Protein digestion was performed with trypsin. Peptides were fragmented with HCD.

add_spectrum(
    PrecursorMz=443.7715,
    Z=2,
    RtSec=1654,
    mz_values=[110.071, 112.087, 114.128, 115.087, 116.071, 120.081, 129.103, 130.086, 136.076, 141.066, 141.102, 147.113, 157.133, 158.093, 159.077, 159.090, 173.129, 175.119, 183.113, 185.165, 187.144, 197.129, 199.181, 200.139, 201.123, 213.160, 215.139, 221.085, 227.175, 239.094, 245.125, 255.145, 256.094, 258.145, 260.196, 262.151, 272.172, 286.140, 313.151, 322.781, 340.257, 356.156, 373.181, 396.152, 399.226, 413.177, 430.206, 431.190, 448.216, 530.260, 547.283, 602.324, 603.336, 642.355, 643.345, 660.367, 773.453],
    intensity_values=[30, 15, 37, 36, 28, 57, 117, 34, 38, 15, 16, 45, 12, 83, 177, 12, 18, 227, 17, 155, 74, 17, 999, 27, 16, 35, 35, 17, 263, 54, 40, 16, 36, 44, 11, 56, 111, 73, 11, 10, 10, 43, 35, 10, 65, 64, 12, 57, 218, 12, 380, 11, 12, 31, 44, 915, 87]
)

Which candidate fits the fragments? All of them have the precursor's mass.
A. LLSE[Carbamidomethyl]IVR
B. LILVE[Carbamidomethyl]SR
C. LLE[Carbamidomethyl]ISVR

B, which is LILVE[Carbamidomethyl]SR. Matched b and y ions per candidate: 4 for A, 8 for B and 4 for C.

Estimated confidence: strong
Ion assignments: 199.18 is a2 | 660.37 is y5 | 547.28 is y4 | 227.18 is b2 | 175.12 is y1 | 448.22 is y3 | 185.17 is LV-28 internal | 773.45 is y6 | 158.09 is y1-17 | 286.14 is VE[Carbamidomethyl] internal | 399.23 is LVE[Carbamidomethyl] internal | 431.19 is y3-17 | 262.15 is y2 | 258.15 is VE[Carbamidomethyl]-28 internal | 643.35 is y5-17 | 245.13 is y2-17 | 213.16 is LV internal | 642.36 is y5-18 | 112.09 is immonium R-17 | 530.26 is y4-17 | 430.21 is y3-18 | 340.26 is b3